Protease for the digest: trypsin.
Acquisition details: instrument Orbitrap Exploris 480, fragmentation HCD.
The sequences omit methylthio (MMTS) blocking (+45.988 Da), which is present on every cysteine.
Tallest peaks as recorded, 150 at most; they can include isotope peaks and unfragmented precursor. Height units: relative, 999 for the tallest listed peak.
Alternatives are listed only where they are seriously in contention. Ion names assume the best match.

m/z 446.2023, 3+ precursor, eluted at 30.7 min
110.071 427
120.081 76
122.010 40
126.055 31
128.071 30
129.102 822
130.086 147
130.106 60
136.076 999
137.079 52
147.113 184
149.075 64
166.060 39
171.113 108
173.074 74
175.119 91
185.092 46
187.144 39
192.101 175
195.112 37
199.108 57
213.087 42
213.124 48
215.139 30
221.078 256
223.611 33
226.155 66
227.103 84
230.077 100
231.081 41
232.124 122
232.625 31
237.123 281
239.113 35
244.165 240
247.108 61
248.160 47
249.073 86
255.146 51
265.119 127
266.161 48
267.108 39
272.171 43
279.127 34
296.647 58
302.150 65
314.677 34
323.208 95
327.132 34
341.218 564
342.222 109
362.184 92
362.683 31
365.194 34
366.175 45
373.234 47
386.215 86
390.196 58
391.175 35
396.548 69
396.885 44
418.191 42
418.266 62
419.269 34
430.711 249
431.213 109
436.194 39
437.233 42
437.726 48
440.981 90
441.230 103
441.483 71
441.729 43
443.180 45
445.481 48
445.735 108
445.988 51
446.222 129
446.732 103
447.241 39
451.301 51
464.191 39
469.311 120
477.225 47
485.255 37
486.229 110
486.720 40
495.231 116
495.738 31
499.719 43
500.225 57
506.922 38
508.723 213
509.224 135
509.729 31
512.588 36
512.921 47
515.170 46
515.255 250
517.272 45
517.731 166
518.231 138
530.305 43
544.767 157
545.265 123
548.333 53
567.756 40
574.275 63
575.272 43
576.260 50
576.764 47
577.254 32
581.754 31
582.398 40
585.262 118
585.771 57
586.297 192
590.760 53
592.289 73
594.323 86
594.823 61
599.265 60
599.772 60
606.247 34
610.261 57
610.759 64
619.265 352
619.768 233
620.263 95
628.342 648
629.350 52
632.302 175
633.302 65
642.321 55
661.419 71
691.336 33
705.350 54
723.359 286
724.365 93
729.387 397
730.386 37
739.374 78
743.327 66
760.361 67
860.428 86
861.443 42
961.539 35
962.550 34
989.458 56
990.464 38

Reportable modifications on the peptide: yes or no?
None.

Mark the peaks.
* 110.071 = imm(H)
* 120.081 = imm(F)
* 136.076 = imm(Y)
* 137.079 = imm(Y) 13C
* 175.119 = y1
* 221.078 = a2
* 249.073 = b2
* 362.184 = y5++
* 362.683 = y5++ 13C
* 366.175 = int VEH
* 430.711 = y6++
* 431.213 = y6++ 13C
* 485.255 = y3
* 486.229 = y7-H2O++
* 486.720 = y7-NH3++
* 495.231 = y7++
* 544.767 = y8++
* 545.265 = y8++ 13C
* 586.297 = y4
* 610.261 = y9-H2O++
* 610.759 = y9-H2O++ 13C
* 619.265 = y9++
* 619.768 = y9++ 13C
* 620.263 = y9++ 13C2
* 705.350 = y5-H2O
* 723.359 = y5
* 724.365 = y5 13C
* 989.458 = y7
* 990.464 = y7 13C

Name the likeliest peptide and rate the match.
{"VCVEHHTFYR": 0.99}